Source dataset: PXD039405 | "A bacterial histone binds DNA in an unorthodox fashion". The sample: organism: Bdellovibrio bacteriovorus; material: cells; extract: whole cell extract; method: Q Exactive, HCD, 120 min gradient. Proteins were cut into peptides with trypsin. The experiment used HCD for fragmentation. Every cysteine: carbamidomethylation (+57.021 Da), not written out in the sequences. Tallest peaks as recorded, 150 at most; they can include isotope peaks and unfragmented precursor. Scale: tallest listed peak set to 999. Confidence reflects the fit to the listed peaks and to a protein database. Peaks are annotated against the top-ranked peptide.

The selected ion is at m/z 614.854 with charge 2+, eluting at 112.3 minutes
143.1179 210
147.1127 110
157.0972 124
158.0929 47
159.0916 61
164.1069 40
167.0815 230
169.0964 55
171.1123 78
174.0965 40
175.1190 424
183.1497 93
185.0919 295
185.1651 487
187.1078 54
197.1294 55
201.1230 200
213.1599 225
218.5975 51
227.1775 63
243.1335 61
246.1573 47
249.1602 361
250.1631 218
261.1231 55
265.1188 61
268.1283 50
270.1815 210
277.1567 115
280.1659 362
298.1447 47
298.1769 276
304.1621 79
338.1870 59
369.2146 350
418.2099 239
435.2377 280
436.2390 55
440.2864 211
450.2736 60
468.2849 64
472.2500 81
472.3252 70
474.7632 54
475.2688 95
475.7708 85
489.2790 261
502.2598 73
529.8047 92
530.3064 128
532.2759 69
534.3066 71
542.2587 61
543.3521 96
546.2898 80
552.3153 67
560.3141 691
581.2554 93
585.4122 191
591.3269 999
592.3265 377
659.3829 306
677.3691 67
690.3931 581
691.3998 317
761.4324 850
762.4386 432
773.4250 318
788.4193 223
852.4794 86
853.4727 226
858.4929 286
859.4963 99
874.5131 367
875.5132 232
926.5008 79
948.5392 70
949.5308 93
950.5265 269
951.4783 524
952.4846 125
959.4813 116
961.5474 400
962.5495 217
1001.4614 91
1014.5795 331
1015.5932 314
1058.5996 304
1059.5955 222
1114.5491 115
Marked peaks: 175.12 = y1 +R, 338.19 = y2 +Y, 435.24 = y3 +P, 534.31 = y4 +V, 591.33 = y5 +G, 690.39 = y6 +V, 761.43 = y7 +A, 874.51 = y8 +L, 961.55 = y9 +S, 1058.60 = y10 +P, 529.80 = y10²⁺, 171.11 = b2 +GL, 468.28 = b5 +PSL, 158.09 = y1-NH3, 418.21 = y3-NH3, 450.27 = b5-H2O, 143.12 = a2, 440.29 = a5, 280.17 = int LPS-H2O, 298.18 = int LPS, 369.21 = int PSLA, 436.24 = y3 isotope, 592.33 = y5 isotope, 691.40 = y6 isotope, 762.44 = y7 isotope, 875.51 = y8 isotope, 962.55 = y9 isotope, 1059.60 = y10 isotope
Potential peptides:
1. GLPSLAVGVPYR | 0.99
Monoisotopic mass: 1227.6976 Da; Explained intensity: 46%; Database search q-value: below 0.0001; Residues whose order the peaks leave open: G1-L2